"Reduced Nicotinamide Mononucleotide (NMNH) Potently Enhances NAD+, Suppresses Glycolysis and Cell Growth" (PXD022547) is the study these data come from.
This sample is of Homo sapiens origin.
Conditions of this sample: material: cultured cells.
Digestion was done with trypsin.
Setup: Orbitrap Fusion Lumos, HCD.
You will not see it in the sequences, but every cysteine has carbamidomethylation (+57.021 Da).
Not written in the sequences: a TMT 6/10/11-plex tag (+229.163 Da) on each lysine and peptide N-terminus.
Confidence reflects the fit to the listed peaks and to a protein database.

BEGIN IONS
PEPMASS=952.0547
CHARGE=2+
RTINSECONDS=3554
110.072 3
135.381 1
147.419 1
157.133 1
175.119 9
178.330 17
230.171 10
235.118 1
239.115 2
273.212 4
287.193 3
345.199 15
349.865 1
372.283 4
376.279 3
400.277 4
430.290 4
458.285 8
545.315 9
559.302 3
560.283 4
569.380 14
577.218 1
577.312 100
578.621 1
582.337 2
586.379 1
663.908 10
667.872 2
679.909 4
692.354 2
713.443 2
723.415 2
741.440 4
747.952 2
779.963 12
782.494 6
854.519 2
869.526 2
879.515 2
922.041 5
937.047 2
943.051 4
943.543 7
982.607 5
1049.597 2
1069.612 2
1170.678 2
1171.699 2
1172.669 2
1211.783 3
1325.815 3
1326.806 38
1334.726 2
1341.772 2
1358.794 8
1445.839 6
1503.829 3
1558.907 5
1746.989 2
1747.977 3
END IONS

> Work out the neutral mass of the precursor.
Applying (m/z − 1.00728) × 2 yields 1902.095 Da.

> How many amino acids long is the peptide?
Residues: 13.

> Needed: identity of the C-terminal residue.
R, arginine.

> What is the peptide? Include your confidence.
DISPVLKDPASFR
Chance of being right: 99%

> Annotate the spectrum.
y1	175.12
tag ion	230.17
b1	345.20
a2	430.29
b2	458.29
b3	545.32
y5-18	559.30
y5-17	560.28
y5	577.31
internal-LKD	586.38
b8^2	663.91
y10^2	679.91
a5	713.44
y11^2	723.42
b5	741.44
b10^2	747.95
y12^2	779.96
internal-PVLKD	782.49
b6	854.52
prec-18^2	943.05
prec-17^2	943.54
y7	1049.60
b7	1211.78
b8	1326.81
y10-17	1341.77
y10	1358.79
y11	1445.84
y12	1558.91

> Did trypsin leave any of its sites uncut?
Number missed: 1, directly after K7.

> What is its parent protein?
Adenine phosphoribosyltransferase (APRT, P07741), residues 28 to 40.

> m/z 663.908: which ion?
Ion: b8^2. m/z: 663.908. Corresponds to the first 8 residues (DISPVLKD), charge 2+.